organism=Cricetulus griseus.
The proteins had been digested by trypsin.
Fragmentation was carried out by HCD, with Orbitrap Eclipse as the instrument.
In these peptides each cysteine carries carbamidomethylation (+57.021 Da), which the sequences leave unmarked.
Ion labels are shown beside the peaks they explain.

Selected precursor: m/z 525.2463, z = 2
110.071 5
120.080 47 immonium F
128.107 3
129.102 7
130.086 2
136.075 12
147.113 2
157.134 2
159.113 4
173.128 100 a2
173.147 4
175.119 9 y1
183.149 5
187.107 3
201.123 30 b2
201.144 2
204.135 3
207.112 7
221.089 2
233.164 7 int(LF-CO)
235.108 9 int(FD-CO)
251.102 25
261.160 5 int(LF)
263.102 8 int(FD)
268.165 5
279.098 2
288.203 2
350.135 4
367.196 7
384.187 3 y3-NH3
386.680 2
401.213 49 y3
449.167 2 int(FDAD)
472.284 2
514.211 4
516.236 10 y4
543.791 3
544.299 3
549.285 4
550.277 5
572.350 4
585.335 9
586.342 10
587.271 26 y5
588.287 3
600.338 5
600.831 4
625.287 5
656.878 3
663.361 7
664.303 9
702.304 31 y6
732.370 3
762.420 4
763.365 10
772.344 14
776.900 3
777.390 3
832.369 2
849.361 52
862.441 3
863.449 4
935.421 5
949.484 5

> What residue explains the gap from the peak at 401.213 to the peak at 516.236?
Gap 115.023: aspartate (D), residue mass 115.027.

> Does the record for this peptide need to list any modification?
No modifications to list.

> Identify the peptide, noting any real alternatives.
SLFDADPER [99%]

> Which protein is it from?
Glucose-6-phosphate isomerase (GPI, P50309), residues 28 to 36.

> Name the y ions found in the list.
y1, y3, y4, y5 and y6.